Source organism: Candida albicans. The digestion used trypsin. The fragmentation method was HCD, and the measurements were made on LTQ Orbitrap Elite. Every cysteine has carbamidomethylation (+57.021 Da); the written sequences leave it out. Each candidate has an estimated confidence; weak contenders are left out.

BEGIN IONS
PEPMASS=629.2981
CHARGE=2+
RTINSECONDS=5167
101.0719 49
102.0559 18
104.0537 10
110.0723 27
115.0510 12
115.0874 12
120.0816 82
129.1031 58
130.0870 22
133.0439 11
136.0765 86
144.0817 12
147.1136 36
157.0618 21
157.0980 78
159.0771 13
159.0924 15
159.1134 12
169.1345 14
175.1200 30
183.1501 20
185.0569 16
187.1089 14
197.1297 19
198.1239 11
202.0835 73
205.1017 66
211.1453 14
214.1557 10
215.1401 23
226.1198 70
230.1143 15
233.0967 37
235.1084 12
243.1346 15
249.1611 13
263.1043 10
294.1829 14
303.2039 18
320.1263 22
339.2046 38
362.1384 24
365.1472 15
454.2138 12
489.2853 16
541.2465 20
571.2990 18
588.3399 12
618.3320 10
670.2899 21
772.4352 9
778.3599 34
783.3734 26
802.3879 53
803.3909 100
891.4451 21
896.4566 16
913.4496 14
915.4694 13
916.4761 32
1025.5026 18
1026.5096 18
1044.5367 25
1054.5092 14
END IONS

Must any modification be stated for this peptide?
No, none to report.

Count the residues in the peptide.
It contains 10 residues.

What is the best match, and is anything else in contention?
* TMEIIESCFK [99%]

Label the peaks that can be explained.
147.11	y1 +K
294.18	y2 +F
454.21	y3 +C
541.25	y4 +S
670.29	y5 +E
783.37	y6 +I
896.46	y7 +I
1025.50	y8 +E
233.10	b2 +TM
362.14	b3 +E
129.10	y1-H2O
130.09	y1-NH3
205.10	a2
102.06	Imm-E
104.05	Imm-M
120.08	Imm-F
133.04	Imm-C(cam)
1026.51	y8 M+1

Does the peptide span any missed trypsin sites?
Zero.

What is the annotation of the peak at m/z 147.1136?
You are looking at y1 at m/z 147.1136, which corresponds to the last residue (K), charge 1+.

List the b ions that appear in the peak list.
b2 and b3.

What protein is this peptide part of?
5-formyltetrahydrofolate cyclo-ligase (CAALFM_C102020WA, Q59TA8), residues 65 to 74.